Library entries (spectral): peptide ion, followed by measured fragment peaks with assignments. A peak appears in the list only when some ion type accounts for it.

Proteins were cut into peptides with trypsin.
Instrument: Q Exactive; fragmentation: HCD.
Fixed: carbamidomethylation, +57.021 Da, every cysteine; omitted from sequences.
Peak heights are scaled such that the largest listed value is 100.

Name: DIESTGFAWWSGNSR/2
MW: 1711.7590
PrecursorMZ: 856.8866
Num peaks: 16
120.080 29 imm(F)
175.118 9 y1
201.123 70 a2
217.082 11 internal ES
229.117 42 b2
427.177 12 b4-H2O
433.213 23 y4
445.193 16 b4
520.247 65 y5
706.324 89 y6
892.400 100 y7
963.436 78 y8
1110.509 31 y9
1167.533 92 y10
1268.576 42 y11
1355.607 56 y12
Confidence: confident

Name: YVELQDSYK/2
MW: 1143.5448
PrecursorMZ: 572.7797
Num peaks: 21
84.045 11 imm(E-H2O)
84.081 20 imm(K-NH3)
86.097 75 imm(L/I)
88.039 6 imm(D)
101.071 12 imm(Q)
102.055 12 imm(E)
129.102 37 y1-H2O
130.086 8 y1-NH3
136.075 100 imm(Y)
147.112 22 y1
214.154 5 internal LQ-CO
235.143 71 a2
242.149 6 internal LQ
263.138 13 b2
397.207 11 y3
512.231 8 y4
623.265 5 y5-NH3
753.378 17 y6
864.402 9 y7-H2O
882.416 38 y7
981.485 6 y8
Confidence: confident

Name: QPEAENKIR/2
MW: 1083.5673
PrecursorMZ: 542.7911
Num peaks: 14
84.081 7 imm(K-NH3)
102.055 8 imm(E)
175.118 18 y1
208.108 16 b2-H2O
209.091 11 b2-NH3
288.200 8 y2
338.135 20 b3-NH3
478.764 10 y8^2+
530.339 13 y4
533.786 78 precursor-H2O^2+
534.281 100 precursor-NH3^2+
659.387 10 y5
730.416 16 y6
859.456 18 y7
Confidence: confident

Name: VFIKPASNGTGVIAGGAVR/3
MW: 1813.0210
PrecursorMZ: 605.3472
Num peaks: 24
157.132 4 internal IA-CO
175.118 14 y1
185.127 5 internal IA
186.086 4 internal AGG
219.148 24 a2
242.184 5 internal IK
247.143 30 b2
257.159 6 y2-NH3
360.227 8 b3
402.245 9 y4
459.265 70 y5
499.273 6 b10-H2O^2+
527.784 9 b11-H2O^2+
530.302 100 y6
643.386 83 y7
742.451 7 y8
799.477 27 y9
914.506 5 b9
1015.544 4 b10
1054.563 4 b11-H2O
1055.549 5 b11-NH3
1072.576 19 b11
1154.618 3 b12-NH3
1171.642 10 b12
Confidence: confident

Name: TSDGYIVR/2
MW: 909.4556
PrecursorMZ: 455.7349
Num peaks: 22
72.081 83 imm(V)
74.060 100 a1
86.097 92 imm(L/I)
88.040 9 imm(D)
136.075 41 imm(Y)
158.092 11 y1-NH3
161.092 80 a2
171.076 14 b2-H2O
175.118 53 y1
189.087 39 b2
203.065 10 internal SD
257.158 9 y2-NH3
274.188 14 y2
286.101 9 b3-H2O
334.174 7 internal GYI
336.118 10 internal DGY
387.271 28 y3
550.332 11 y4
607.354 79 y5
705.361 7 y6-NH3
722.381 82 y6
809.418 38 y7
Confidence: confident

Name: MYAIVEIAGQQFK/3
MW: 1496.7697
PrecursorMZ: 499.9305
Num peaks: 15
120.080 100 imm(F)
129.102 35 y1-H2O
130.085 14 y1-NH3
136.075 42 imm(Y)
147.112 27 y1
257.123 22 internal AGQ
267.113 16 a2
294.178 19 y2
295.111 20 b2
314.142 21 internal GQQ
366.148 71 b3
479.230 16 b4
607.313 63 y5
678.354 68 y6
791.435 15 y7
Confidence: confident